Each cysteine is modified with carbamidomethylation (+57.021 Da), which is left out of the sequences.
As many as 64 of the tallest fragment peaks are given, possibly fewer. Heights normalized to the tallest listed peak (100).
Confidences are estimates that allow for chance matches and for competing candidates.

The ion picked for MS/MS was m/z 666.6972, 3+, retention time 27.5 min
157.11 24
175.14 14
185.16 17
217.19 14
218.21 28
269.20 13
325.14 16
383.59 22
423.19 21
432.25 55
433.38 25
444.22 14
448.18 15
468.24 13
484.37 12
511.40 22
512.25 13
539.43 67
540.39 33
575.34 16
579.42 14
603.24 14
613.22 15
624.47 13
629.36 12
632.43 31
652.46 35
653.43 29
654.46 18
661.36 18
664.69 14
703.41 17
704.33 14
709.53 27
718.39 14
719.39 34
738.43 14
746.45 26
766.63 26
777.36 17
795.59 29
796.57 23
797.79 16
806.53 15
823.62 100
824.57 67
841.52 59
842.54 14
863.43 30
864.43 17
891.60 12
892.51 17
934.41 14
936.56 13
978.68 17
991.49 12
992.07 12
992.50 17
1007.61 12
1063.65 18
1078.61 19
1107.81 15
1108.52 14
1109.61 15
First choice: LRVAVIGGGPSGACAAETLAK [confident]
Modified residues: only the fixed ones; Monoisotopic mass: 1997.0728 Da; Explained intensity: 48%; Bonds covered: 15 of 20; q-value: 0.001; Neutral mass: 1997.070 Da; Residues the ladder does not order: R2-V3, A4-V5, G12-A13, T18-L19, A20-K21
Peak annotations: 823.62 [b9], 539.43 [b5], 824.57 [b9+i], 432.25 [y4], 652.46 [b6], 719.39 [b16(2+)], 632.43 [y6], 863.43 [y8], 795.59 [a9], 218.21 [y2], 709.53 [b7], 766.63 [b8], 511.40 [a5], 1078.61 [y11], 864.43 [y8+i], 703.41 [y7], 185.16 [b3(2+)], 806.53 [b9-NH3 or y18-H2O(2+)], 624.47 [a6], 1007.61 [b11], 629.36 [y20(3+)], 991.49 [y10]

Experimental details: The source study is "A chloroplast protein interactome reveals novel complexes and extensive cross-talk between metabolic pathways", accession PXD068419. Sample species: Chlamydomonas reinhardtii. Sample conditions: material: cells; genotype: expressing Venus-3xFLAG-tagged chloroplast protein; treatment: anti-FLAG affinity purification; medium: TP medium, air bubbling, 150 umol photons m-2 s-1 light; extract: FLAG pull-down eluate, in-gel tryptic digest. The digestion used trypsin. Measured on Orbitrap Fusion Lumos. Low-resolution MS/MS; allow 0.5 m/z on fragment masses.